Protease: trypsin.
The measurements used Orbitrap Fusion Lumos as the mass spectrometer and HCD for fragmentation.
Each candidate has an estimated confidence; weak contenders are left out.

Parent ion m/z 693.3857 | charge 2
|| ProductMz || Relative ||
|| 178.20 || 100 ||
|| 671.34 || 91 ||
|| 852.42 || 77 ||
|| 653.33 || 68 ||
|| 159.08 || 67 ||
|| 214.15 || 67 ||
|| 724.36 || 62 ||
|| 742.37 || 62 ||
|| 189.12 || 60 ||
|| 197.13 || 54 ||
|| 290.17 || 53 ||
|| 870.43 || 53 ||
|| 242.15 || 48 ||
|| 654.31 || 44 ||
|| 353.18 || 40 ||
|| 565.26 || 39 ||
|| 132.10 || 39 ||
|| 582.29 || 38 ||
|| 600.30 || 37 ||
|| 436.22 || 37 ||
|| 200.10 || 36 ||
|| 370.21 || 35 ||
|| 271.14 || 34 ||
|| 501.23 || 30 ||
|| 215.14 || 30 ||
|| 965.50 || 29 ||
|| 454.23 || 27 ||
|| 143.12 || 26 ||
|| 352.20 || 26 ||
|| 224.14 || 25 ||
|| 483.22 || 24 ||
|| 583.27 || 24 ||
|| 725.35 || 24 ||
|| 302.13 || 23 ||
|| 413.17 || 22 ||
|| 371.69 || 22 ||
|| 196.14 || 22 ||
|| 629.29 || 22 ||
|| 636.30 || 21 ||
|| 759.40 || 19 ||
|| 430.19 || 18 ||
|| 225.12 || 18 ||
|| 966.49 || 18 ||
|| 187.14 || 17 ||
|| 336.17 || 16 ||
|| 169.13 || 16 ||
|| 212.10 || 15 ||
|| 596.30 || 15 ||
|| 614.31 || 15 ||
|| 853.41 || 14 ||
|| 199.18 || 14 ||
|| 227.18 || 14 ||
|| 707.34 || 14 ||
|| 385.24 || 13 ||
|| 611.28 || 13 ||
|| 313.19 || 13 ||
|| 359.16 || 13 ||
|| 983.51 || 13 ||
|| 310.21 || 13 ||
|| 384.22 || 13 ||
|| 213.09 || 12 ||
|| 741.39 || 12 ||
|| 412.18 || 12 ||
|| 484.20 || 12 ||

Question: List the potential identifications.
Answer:
1. QIQTEAAQLLTGL | 99%

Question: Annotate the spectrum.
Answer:
y1+	132.10
y2+	189.12
y3+	290.17
b2+	242.15
b3+	370.21
b5+	600.30
b6+	671.34
b7+	742.37
b8+	870.43
b9+	983.51
y4-H2O+	385.24
b2-H2O+	224.14
b2-NH3+	225.12
b3-H2O+	352.20
b3-NH3+	353.18
b4-NH3+	454.23
b5-H2O+	582.29
b5-NH3+	583.27
b6-H2O+	653.33
b6-NH3+	654.31
b7-H2O+	724.36
b7-NH3+	725.35
b8-H2O+	852.42
b8-NH3+	853.41
b9-H2O+	965.50
b9-NH3+	966.49
a2+	214.15
internal TG	159.08
internal LT-CO	187.14
internal LT-H2O	197.13
internal LL-CO	199.18
internal AQ	200.10
internal LT	215.14
internal LL	227.18
internal AAQ	271.14
internal TEA	302.13
internal AQL	313.19
internal QTE	359.16
internal AAQL	384.22
internal QTEA	430.19

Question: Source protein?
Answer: Regulator of microtubule dynamics protein 1 (Rmdn1, Q9DCV4), residues 293 to 305.

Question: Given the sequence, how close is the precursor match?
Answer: The deviation from the calculated m/z of 693.3854 is +0.5 ppm.